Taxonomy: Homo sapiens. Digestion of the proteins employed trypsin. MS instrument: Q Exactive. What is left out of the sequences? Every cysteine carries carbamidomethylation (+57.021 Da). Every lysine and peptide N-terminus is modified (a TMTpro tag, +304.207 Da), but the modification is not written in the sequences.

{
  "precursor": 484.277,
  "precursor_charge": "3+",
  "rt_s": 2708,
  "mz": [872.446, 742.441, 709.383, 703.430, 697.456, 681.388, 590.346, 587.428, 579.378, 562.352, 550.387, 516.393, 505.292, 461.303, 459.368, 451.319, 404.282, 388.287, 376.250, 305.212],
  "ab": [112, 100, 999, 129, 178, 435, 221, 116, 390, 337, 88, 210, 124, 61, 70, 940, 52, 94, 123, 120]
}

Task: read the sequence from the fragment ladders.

Precursor record: m/z 484.277 | charge 3+ | neutral mass 1449.809 Da.

y series, read from the C-terminus, starting from water plus a proton (19.018):
y1 451.319: +432.301 = K(+304.21)
y2 579.378: +128.059 = Q
y3 742.441: +163.063 = Y
The gap from the last y ion to the whole peptide (MH+) is 708.38, which corresponds to a gap, left open

Series: b; read from: N-terminus; start: a proton (1.007):
b1 376.250: +375.243 = A with the terminal +304.21
b2 505.292: +129.042 = E
b4 709.383: +204.091 = possibly F + G (order not shown)
b5 872.446: +163.063 = Y
Gap between the last b ion and the whole peptide (MH+, less water): 560.36 = possibly K(+304.21) + Q (order not shown)

What the steps support is AE[204.091 Da]YQK; they leave the rest open.

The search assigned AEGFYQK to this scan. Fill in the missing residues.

GF accounts for the 204.091 gap (calc. 204.090).
Whole peptide: calculated 1449.811 Da, measured 1449.809.

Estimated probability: 99%
Peak identities: 305.212 is cleaved tag, 376.250 is b1, 451.319 is y1, 505.292 is b2, 562.352 is y2-NH3, 579.378 is y2, 681.388 is a4, 709.383 is b4, 742.441 is y3, 872.446 is b5